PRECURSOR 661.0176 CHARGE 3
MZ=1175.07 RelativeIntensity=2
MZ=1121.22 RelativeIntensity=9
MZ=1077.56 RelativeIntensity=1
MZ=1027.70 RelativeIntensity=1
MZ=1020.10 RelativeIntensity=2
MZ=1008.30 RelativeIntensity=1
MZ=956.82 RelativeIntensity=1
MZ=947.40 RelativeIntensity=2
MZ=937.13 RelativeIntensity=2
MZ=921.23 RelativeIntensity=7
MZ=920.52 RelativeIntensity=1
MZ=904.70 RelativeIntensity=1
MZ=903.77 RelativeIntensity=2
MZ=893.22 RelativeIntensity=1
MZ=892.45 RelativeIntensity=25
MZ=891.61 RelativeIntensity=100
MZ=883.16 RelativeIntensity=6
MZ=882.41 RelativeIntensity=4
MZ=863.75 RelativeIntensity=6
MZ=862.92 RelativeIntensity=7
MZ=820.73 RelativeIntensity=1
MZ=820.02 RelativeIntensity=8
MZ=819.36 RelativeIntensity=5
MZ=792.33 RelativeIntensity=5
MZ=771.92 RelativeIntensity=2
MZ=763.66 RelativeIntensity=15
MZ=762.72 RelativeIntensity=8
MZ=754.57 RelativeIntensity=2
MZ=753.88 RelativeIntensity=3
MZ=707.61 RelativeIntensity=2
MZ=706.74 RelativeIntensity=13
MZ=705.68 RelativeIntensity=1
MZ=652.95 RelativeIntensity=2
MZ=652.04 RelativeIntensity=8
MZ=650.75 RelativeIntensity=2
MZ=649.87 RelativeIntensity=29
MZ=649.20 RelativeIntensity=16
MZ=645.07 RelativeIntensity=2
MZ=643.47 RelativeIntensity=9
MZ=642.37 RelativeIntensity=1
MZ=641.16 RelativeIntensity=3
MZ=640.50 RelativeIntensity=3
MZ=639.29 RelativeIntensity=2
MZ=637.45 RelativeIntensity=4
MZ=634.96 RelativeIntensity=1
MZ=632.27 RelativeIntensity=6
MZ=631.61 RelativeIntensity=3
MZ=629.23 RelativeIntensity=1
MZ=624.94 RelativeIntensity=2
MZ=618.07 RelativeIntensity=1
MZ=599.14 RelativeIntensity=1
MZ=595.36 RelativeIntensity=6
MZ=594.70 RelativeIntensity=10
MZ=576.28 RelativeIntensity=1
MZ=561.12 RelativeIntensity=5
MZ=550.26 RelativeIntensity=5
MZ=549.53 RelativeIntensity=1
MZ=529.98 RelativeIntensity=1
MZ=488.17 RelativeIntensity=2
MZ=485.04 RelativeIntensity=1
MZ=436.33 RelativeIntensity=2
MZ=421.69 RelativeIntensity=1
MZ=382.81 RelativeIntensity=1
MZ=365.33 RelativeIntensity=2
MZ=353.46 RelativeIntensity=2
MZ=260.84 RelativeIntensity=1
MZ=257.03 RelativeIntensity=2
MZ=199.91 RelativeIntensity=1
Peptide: AQGSILTNKYAEGYPGRR
Match probability: 70%
Not ruled out: AQGSLLTNKYAEGYPGRR - 25%
Measured neutral mass: 1980.031 Da
Peak assignments (first sequence):
353.46	y6^2+
706.74	y12^2+
819.36	y14^2+
862.92	y15^2+
891.61	y16^2+
594.70	y16^3+
637.45	y17^3+
753.88	y13-H2O^2+
643.47	a7

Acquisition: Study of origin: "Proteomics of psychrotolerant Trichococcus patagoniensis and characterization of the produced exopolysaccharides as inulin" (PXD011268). The sample was prepared from Trichococcus patagoniensis. The proteins were cleaved with trypsin. Recorded with CID fragmentation (instrument: LTQ Orbitrap). The fragment scans are low resolution (about ±0.5 m/z).